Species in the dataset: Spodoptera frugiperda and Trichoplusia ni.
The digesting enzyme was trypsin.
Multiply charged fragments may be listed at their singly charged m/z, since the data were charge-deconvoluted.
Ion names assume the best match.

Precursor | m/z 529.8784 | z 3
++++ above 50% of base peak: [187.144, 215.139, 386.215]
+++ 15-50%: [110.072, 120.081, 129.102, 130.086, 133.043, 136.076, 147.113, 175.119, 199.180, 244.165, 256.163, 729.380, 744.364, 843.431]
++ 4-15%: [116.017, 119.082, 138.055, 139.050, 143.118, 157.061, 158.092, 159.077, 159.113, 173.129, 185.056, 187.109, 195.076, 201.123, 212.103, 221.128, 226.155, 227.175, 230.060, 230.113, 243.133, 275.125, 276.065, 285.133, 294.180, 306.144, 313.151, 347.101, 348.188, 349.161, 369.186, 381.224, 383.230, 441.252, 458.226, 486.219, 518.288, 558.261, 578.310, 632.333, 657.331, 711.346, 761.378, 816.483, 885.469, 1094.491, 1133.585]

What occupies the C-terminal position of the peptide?
It is lysine (K).

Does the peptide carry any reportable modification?
Yes, specifically carbamidomethylation on C1 and oxidation on M4.

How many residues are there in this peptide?
Number of residues: 13.

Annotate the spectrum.
y1-H2O at 129.102 | immonium H at 110.072 | immonium F at 120.081 | y1 at 147.113 | a1 at 133.043 | y1-NH3 at 130.086 | b2 at 276.065 | b3 at 347.101 | y2 at 294.180 | y3 at 441.252 | y4 at 578.310 | y3^2 at 221.128 | y9 at 1094.491

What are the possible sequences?
C[+57.0215]DAM[+15.9949]SDENAHFFK (prob. 0.99)